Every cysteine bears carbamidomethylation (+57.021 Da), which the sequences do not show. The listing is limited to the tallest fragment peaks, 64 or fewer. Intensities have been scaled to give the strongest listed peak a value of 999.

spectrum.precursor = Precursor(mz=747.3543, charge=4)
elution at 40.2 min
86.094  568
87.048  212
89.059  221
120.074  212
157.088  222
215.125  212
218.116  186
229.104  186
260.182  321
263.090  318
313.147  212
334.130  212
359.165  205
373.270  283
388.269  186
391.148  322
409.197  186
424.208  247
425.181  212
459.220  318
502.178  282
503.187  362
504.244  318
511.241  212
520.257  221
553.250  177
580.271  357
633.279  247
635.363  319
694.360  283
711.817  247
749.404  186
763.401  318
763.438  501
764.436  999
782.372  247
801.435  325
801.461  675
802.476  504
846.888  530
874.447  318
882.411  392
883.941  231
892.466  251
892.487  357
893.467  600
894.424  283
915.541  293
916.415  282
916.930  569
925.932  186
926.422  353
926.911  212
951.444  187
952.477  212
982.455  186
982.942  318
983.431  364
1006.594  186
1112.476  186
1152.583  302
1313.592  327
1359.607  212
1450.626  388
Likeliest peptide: GVSAHQ(deam)ITTGEACHLEASMIEGAFDLLK
ID confidence: low
What each peak is:
916.930 b18-H2O++
86.094 immonium L/I
846.888 b16++
763.438 y7+
882.411 b17++
1450.626 b14+
983.431 b19-NH3++ isotope
892.487 y8+
926.422 b18++ isotope
1313.592 b13+
635.363 y5+
874.447 y8-H2O+
982.942 b19-NH3++
373.270 y3+
694.360 b7+
782.372 b15++
926.911 b18++ 2nd isotope
425.181 SAHQ(deam) internal
925.932 b18++
982.455 b19-H2O++
1112.476 b21++

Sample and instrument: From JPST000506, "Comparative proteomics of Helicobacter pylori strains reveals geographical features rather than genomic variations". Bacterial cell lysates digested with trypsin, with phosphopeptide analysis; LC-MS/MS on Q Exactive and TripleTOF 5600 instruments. Experimental condition: organism: Helicobacter pylori. The enzyme used for digestion was trypsin.